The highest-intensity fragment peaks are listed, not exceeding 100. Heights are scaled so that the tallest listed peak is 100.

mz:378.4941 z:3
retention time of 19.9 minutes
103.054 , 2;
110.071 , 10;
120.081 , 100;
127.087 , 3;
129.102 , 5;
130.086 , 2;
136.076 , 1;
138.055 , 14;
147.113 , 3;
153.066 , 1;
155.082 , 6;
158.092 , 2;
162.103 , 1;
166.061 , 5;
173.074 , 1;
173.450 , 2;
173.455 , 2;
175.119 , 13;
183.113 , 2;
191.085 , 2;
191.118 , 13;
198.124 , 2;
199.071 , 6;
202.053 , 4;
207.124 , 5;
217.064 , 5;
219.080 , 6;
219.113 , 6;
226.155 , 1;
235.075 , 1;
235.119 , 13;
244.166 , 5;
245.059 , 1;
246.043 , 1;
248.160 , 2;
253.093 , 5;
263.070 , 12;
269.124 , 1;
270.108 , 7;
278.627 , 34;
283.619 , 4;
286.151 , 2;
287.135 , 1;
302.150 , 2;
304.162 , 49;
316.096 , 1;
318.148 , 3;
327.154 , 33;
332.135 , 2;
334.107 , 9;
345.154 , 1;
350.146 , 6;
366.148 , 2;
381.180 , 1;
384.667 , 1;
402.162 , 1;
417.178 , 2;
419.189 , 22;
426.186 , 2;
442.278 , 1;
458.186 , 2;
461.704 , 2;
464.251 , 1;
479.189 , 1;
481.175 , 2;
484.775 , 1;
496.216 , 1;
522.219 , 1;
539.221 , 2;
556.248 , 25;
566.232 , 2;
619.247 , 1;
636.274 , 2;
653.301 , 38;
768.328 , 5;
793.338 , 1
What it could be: {"FAM(ox)DPHDER": "high"}
Modified residues: oxidation on M3
Chemical formula: C47H68N14O17S
Error: -0.3 ppm
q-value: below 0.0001
Protein: Fumarate reductase iron-sulfur subunit (frdB, A0AA86ALI7)
Residues: 173-181
Precursor neutral mass: 1132.460 Da
Residues the ladder does not order: F1-A2
Annotation: {"110.071": "imm. H", "120.081": "imm. F", "158.092": "y1-NH3", "175.119": "y1", "191.085": "AM(ox)-CO internal", "191.118": "a2", "207.124": "PH-CO internal", "219.080": "AM(ox) internal", "219.113": "b2", "235.075": "M(ox)D-CO internal", "235.119": "PH internal", "253.093": "HD internal", "263.070": "M(ox)D internal", "278.627": "y4 2+", "286.151": "y2-H2O", "287.135": "y2-NH3", "302.150": "b3-CH4SO", "304.162": "y2", "318.148": "y5-H2O 2+", "327.154": "y5 2+", "334.107": "AM(ox)D internal", "350.146": "DPH internal", "366.148": "b3", "384.667": "y6 2+", "402.162": "y3-NH3", "417.178": "b4-CH4SO", "419.189": "y3", "426.186": "y7-CH4SO 2+", "458.186": "y7 2+", "479.189": "PHDE internal", "481.175": "b4", "539.221": "y4-NH3", "556.248": "y4", "636.274": "y5-NH3", "653.301": "y5", "768.328": "y6"}

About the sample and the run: The study's record names Sulfurospirillum multivorans and Sulfurospirillum cavolei NBRC 109482. Conditions of this sample: material: cells; extract: crude extract, short SDS gel cleanup. Enzymatic digestion was performed using trypsin. Acquisition: HCD on Orbitrap Fusion.